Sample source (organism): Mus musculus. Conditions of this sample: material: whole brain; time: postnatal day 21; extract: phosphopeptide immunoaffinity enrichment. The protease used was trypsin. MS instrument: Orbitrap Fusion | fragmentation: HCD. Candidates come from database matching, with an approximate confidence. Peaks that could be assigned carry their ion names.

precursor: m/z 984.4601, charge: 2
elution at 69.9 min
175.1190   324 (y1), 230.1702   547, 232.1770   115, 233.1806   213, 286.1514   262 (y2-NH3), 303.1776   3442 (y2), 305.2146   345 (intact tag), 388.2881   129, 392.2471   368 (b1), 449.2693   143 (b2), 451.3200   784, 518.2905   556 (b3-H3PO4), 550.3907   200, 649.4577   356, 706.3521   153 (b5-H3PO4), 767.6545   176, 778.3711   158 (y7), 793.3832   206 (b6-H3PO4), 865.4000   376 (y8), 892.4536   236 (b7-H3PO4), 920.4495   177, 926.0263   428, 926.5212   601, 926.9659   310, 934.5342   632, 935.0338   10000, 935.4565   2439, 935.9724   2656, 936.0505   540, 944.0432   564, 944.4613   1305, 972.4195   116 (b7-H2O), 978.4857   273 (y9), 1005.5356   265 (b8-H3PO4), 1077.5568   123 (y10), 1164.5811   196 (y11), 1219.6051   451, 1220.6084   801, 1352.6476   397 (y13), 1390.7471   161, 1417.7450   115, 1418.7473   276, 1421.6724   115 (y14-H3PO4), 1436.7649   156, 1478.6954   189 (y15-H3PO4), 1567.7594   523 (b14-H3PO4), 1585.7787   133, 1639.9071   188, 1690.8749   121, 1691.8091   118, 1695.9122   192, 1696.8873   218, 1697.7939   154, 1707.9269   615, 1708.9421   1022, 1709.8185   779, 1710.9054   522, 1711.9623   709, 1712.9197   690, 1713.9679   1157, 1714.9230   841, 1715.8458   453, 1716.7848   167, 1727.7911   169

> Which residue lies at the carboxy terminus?
Arginine (R).

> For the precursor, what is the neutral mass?
Evaluating 2 × (m/z − 1.00728) gives 1966.906 Da.

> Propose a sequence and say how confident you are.
(tmtpro)-SGS(ph)GMSVISSSSVDQR (99%)

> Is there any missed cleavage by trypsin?
Zero missed sites.

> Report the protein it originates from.
Intersectin-1 (Itsn1, Q9Z0R4), residues 313 to 328.

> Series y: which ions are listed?
y1, y2, y7, y8, y9, y10, y11 and y13.